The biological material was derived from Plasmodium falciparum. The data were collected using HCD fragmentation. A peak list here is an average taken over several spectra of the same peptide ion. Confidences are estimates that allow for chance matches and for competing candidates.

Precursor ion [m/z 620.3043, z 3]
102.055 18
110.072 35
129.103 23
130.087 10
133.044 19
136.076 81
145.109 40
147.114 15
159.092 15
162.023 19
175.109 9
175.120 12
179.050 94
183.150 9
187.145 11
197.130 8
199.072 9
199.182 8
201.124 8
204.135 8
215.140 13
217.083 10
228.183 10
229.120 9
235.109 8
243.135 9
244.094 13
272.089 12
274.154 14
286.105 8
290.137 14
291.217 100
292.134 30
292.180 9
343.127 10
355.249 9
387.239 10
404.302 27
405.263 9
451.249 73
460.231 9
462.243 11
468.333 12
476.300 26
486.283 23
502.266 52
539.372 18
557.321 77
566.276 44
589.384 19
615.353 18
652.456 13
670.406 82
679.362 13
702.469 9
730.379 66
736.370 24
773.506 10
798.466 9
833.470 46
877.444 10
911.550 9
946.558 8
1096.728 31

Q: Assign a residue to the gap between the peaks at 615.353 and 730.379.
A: Between the peaks lies a gap of 115.026, matching aspartate (D), for which the residue mass is 115.027.

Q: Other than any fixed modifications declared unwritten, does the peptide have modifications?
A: Yes, the peptide carries an iTRAQ 4-plex tag on the N-terminus, carbamidomethylation on C12 and an iTRAQ 4-plex tag on K13.

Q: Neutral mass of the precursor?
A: Neutral mass = 3 × (m/z − 1.00728) = 1857.891 Da.

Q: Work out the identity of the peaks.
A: imm(E) 102.055; imm(C(cam)) 133.044; whole tag 145.109; b1 274.154; y1 291.217; b2 387.239; y2 451.249; b3 502.266; y3 566.276; b4 615.353; y4 679.362; b5 730.379; b6 877.444

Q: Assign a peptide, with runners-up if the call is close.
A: [+144.1021]-EIDIDFSDTLDC[+57.0215]K[+144.1021]
P(correct): 99%

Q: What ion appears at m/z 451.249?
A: m/z 451.249 is identified as y2, representing the last 2 residues (CK), charge 1+.

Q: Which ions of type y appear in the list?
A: y1, y2, y3 and y4.

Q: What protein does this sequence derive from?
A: Uncharacterized protein PF3D7_1446700 (PF14_0444, Q8IL06), residues 244 to 256.

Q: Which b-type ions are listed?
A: b1, b2, b3, b4, b5 and b6.